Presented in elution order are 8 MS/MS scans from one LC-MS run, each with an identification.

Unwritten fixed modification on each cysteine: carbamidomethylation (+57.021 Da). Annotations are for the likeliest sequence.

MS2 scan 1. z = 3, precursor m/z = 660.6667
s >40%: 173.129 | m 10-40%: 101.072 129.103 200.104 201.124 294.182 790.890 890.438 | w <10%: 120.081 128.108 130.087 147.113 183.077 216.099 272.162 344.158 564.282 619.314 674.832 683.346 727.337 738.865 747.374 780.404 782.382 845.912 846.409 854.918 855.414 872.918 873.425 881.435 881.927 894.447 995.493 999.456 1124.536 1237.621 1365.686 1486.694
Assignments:
| m/z | ion |
|---|---|
| 101.07 | imm Q |
| 120.08 | imm F |
| 129.10 | y1-H2O |
| 130.09 | y1-NH3 |
| 147.11 | y1 |
| 173.13 | a2 |
| 200.10 | internal-AQ |
| 201.12 | b2 |
| 216.10 | internal-QS |
| 272.16 | b3 |
| 294.18 | y2 |
| 344.16 | internal-QSQ |
| 619.31 | y10++ |
| 674.83 | y11-NH3++ |
| 683.35 | y11++ |
| 738.87 | y12-NH3++ |
| 747.37 | y12++ |
| 780.40 | y6 |
| 782.38 | y13-NH3++ |
| 790.89 | y13++ |
| 845.91 | y14-H2O++ |
| 846.41 | y14-NH3++ |
| 854.92 | y14++ |
| 855.41 | y14++ isotope |
| 881.44 | y15-H2O++ |
| 881.93 | y15-NH3++ |
| 890.44 | y15++ |
| 894.45 | y7 |
| 995.49 | y8 |
| 1124.54 | y9 |
| 1237.62 | y10 |
| 1365.69 | y11 |
Sequence: TVAQSQQLETNSQRDFK
Est. probability: 99%
Alternative assignments: none in contention
Elemental formula: C82H134N26O31; Mass error: +3.8 ppm; Organism: Homo sapiens

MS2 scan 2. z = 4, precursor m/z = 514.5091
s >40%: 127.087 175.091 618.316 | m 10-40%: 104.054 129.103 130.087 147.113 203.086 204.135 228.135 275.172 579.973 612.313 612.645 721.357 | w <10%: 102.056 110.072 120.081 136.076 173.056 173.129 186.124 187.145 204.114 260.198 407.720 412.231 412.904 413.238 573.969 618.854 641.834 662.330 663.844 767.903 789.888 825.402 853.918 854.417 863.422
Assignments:
| m/z | ion |
|---|---|
| 102.06 | imm E |
| 104.05 | imm M |
| 110.07 | imm H |
| 129.10 | y1-H2O |
| 130.09 | y1-NH3 |
| 147.11 | y1 |
| 173.06 | internal-N[Deamidated]G |
| 175.09 | a2 |
| 186.12 | y2-H2O |
| 203.09 | b2 |
| 204.14 | y2 |
| 275.17 | y3 |
| 412.23 | y4 |
| 412.90 | y11+++ |
| 579.97 | y16+++ |
| 618.32 | y17+++ |
| 618.85 | y11++ |
Sequence: AMN[Deamidated]GESLDGRQIRVDHAGK
Est. probability: 90%
Alternative assignments: none in contention
Elemental formula: C83H139N29O30S; Mass error: +5.3 ppm; Organism: Homo sapiens

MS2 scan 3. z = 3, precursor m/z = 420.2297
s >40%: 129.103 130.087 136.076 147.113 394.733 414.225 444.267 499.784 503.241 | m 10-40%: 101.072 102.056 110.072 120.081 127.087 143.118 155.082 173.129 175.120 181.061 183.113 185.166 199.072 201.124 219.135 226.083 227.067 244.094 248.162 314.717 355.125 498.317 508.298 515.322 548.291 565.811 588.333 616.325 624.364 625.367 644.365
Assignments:
| m/z | ion |
|---|---|
| 101.07 | a1 |
| 175.12 | y1 |
| 226.08 | b2-H2O |
| 227.07 | b2-NH3 |
| 244.09 | b2 |
| 314.72 | y5++ |
| 355.13 | b3-NH3 |
| 394.73 | y6++ |
| 414.23 | parent-H2O+++ |
| 444.27 | y7++ |
| 498.32 | y4-NH3 |
| 499.78 | y8-NH3++ |
| 508.30 | y8++ |
| 565.81 | y9++ |
Sequence: QDQVCIARLR
Est. probability: 99%
Alternative assignments: none in contention
Elemental formula: C51H91N19O16S; Mass error: +4.8 ppm

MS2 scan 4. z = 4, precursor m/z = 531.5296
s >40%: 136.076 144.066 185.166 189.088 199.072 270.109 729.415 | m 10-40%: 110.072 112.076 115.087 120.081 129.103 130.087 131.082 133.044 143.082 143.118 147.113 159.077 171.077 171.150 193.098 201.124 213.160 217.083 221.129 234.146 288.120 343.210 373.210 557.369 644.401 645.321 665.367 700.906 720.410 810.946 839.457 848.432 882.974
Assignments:
| m/z | ion |
|---|---|
| 115.09 | internal-AA-CO |
| 129.10 | y1-H2O |
| 130.09 | y1-NH3 |
| 131.08 | internal-AS-CO |
| 136.08 | imm Y |
| 143.08 | internal-AA |
| 147.11 | y1 |
| 159.08 | internal-AS |
| 189.09 | a2 |
| 199.07 | b2-H2O |
| 201.12 | internal-LS |
| 217.08 | b2 |
| 270.11 | b3-H2O |
| 288.12 | b3 |
| 700.91 | y12++ |
| 720.41 | y13-H2O++ |
| 729.42 | y13++ |
| 810.95 | y14++ |
| 839.46 | y15++ |
| 882.97 | y16++ |
Sequence: DTAASGYGTQNIRLSRDAVK
Est. probability: 90%
Alternative assignments: none in contention
Elemental formula: C88H147N29O32; Mass error: +5.9 ppm; Organism: Homo sapiens

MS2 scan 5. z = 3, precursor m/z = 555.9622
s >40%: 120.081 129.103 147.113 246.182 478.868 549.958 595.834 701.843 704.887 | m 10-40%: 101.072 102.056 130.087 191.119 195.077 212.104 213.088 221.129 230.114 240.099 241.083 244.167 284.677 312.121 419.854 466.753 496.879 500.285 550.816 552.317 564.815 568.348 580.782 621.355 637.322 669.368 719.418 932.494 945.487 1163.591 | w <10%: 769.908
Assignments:
| m/z | ion |
|---|---|
| 101.07 | a1 |
| 102.06 | imm E |
| 120.08 | imm F |
| 129.10 | y1-H2O |
| 130.09 | y1-NH3 |
| 147.11 | y1 |
| 230.11 | a2 |
| 240.10 | b2-H2O |
| 241.08 | b2-NH3 |
| 246.18 | y2 |
| 312.12 | b3-NH3 |
| 549.96 | parent-H2O+++ |
| 552.32 | y9++ |
| 580.78 | b10-H2O++ |
| 595.83 | y10++ |
| 637.32 | b11-H2O++ |
| 669.37 | y11++ |
| 701.84 | b12-H2O++ |
| 704.89 | y12++ |
Sequence: QEAFSIRMSQLEVK
Est. probability: 90%
Alternative assignments: none in contention
Elemental formula: C72H120N20O23S; Mass error: +5.5 ppm; Organism: Homo sapiens

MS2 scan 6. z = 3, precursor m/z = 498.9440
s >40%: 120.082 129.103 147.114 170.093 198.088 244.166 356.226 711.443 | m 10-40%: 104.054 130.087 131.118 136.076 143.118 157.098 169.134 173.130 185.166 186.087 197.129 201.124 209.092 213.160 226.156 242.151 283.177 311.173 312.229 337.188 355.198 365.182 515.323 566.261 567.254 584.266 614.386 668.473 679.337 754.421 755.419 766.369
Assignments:
| m/z | ion |
|---|---|
| 129.10 | y1-H2O |
| 130.09 | y1-NH3 |
| 147.11 | y1 |
| 209.09 | b2-NH3 |
| 226.16 | y2-H2O |
| 244.17 | y2 |
| 355.20 | internal-SPVA |
| 356.23 | y7++ |
| 365.18 | b4-NH3 |
| 515.32 | y5 |
| 566.26 | b6-H2O |
| 584.27 | b6 |
| 614.39 | y6 |
| 679.34 | b7-H2O |
| 711.44 | y7 |
| 766.37 | b8-H2O |
Sequence: QPGVDSLSPVASLPK
Est. probability: 90%
Alternative assignments: none in contention
Elemental formula: C66H111N17O22; Mass error: +0.8 ppm; Organism: Homo sapiens

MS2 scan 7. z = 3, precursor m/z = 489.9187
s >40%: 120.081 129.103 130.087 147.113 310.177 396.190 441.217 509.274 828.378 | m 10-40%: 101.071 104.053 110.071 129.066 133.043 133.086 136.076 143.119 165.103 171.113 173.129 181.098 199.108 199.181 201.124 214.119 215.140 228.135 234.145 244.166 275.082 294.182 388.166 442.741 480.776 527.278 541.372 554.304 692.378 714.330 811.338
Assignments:
| m/z | ion |
|---|---|
| 101.07 | a2 |
| 104.05 | imm M |
| 129.07 | b2 |
| 129.10 | y1-H2O |
| 130.09 | y1-NH3 |
| 133.04 | imm C(cam) |
| 136.08 | imm Y |
| 147.11 | y1 |
| 171.11 | internal-PT-CO |
| 181.10 | internal-PT-H2O |
| 199.11 | internal-PT |
| 215.14 | internal-TL |
| 228.14 | internal-LN |
| 275.08 | internal-NC |
| 310.18 | y2 |
| 388.17 | internal-LNC |
| 396.19 | b5-H2O |
| 441.22 | y3 |
| 509.27 | b6-H2O |
| 527.28 | b6 |
| 554.30 | y4 |
| 714.33 | y5 |
| 811.34 | y6-NH3 |
| 828.38 | y6 |
Sequence: AGSPTLLNCLMYK
Est. probability: 99%
Alternative assignments: none in contention
Elemental formula: C64H106N16O19S2; Mass error: +5.5 ppm; Organism: Homo sapiens

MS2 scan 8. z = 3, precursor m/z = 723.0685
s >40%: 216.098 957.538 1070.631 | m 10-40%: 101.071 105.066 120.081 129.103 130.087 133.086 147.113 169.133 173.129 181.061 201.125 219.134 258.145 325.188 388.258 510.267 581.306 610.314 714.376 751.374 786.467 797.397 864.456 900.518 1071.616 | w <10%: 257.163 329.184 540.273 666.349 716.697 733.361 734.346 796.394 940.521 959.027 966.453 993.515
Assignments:
| m/z | ion |
|---|---|
| 101.07 | imm Q |
| 129.10 | y1-H2O |
| 130.09 | y1-NH3 |
| 147.11 | y1 |
| 216.10 | b2 |
| 257.16 | y2-H2O |
| 258.15 | y2-NH3 |
| 325.19 | internal-QPV |
| 388.26 | y3 |
| 510.27 | internal-PVQGQ |
| 540.27 | b5 |
| 581.31 | internal-PVQGQA |
| 786.47 | y7 |
| 796.39 | b8 |
| 900.52 | y8 |
| 940.52 | y9-NH3 |
| 957.54 | y9 |
| 966.45 | b10-H2O |
| 1070.63 | y10 |
Sequence: SQPVQGQASTIIGNGDLLLQK
Est. probability: 90%
Alternative assignments: none in contention
Elemental formula: C93H159N27O32; Mass error: +8.9 ppm; Organism: Homo sapiens

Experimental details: The sample was obtained from Homo sapiens. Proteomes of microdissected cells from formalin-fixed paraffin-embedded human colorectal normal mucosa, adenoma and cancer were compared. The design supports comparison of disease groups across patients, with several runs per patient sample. The sample: material: colorectal tissue, microdissected cells (FFPE); clinical group: cancer. Cleavage enzyme: trypsin. Precursors were fragmented using HCD.